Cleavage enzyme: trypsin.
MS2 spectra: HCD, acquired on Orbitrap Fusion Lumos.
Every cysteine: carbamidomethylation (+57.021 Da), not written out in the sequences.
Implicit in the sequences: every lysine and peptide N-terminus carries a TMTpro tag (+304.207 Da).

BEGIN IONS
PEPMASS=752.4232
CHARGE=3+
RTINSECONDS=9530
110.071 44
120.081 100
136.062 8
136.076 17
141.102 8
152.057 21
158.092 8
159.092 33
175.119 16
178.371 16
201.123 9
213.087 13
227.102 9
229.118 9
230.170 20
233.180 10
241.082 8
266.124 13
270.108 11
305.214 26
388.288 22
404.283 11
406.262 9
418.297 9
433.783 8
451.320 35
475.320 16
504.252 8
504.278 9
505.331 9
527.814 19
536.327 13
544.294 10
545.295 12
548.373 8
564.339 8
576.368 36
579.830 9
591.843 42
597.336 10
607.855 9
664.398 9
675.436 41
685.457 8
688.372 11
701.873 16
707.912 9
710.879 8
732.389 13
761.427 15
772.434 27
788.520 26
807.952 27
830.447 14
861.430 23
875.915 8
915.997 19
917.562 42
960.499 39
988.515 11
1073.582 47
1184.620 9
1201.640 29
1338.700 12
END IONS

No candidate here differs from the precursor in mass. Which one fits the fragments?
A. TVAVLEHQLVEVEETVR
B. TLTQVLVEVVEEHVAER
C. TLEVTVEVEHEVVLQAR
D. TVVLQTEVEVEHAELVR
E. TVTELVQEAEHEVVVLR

Answer: A

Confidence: very strong, 99%
Ion assignments:
| m/z | ion |
|---|---|
| 110.071 | Imm-H |
| 158.092 | y1-NH3+ |
| 175.119 | y1+ |
| 201.123 | TV internal |
| 229.118 | VE internal |
| 266.124 | HQ internal |
| 305.214 | whole tag |
| 406.262 | b1+ |
| 504.278 | y4+ |
| 505.331 | b2+ |
| 527.814 | b7++ |
| 548.373 | a3+ |
| 576.368 | b3+ |
| 591.843 | b8++ |
| 675.436 | b4+ |
| 732.389 | y6+ |
| 788.520 | b5+ |
| 861.430 | y7+ |
| 917.562 | b6+ |
| 960.499 | y8+ |
| 1073.582 | y9+ |
| 1184.620 | y10-NH3+ |
| 1201.640 | y10+ |
| 1338.700 | y11+ |